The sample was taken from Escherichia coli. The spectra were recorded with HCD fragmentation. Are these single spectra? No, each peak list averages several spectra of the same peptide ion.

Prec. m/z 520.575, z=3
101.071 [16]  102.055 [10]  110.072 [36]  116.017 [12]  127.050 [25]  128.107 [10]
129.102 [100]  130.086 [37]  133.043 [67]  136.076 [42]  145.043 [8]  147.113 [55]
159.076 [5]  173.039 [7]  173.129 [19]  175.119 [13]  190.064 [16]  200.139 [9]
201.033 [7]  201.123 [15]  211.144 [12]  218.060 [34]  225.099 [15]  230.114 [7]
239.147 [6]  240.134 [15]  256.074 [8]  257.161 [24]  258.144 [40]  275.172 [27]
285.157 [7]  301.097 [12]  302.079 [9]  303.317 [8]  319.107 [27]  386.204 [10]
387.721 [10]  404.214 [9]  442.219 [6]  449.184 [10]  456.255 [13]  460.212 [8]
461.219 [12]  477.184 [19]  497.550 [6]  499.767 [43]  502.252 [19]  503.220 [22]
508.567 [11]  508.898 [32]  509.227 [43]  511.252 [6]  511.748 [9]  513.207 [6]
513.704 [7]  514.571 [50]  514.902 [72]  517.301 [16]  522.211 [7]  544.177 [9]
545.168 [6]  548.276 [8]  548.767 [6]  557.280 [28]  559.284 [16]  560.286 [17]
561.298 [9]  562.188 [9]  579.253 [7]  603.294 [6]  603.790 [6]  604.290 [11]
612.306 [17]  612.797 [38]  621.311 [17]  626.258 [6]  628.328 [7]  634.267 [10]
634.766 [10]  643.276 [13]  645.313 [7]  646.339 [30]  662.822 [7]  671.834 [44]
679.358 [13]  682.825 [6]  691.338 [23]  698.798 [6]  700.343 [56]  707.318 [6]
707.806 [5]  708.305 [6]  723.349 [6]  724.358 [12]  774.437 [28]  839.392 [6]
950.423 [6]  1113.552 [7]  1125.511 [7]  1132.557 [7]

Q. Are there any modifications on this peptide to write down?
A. Yes: carbamidomethylation on C1.

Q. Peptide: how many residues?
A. The peptide has 13 residues.

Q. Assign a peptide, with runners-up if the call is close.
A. C[Carbamidomethyl]GTQDSHKELEQK (confidence 0.99)

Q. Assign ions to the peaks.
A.
101.071: immonium Q
102.055: immonium E
110.072: immonium H
129.102: y1-H2O
130.086: y1-NH3
133.043: a1
147.113: y1
159.076: int. GT
190.064: a2
218.060: b2
225.099: int. SH
230.114: int. TQ
257.161: y2-H2O
258.144: y2-NH3
275.172: y2
301.097: b3-H2O
319.107: b3
386.204: y3-H2O
387.721: y6²⁺
404.214: y3
449.184: b8-NH3²⁺
456.255: y7²⁺
499.767: y8²⁺
513.207: b9-H2O²⁺
513.704: b9-NH3²⁺
514.571: prec-H2O³⁺
514.902: prec-NH3³⁺
517.301: y4
522.211: b9²⁺
544.177: b5-H2O
545.168: b5-NH3
548.276: y9-H2O²⁺
548.767: y9-NH3²⁺
557.280: y9²⁺
562.188: b5
612.306: y10-H2O²⁺
612.797: y10-NH3²⁺
621.311: y10²⁺
628.328: y5-H2O
634.267: b11-H2O²⁺
634.766: b11-NH3²⁺
643.276: b11²⁺
646.339: y5
662.822: y11-H2O²⁺
671.834: y11²⁺
691.338: y12-H2O²⁺
698.798: b12-NH3²⁺
700.343: y12²⁺
774.437: y6
1113.552: y9

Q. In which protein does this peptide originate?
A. 2-amino-3-ketobutyrate coenzyme A ligase (kbl, P0AB77), residues 83 to 95.

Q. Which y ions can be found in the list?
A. y1, y2, y3, y4, y5, y6, y7, y8, y9, y10, y11 and y12.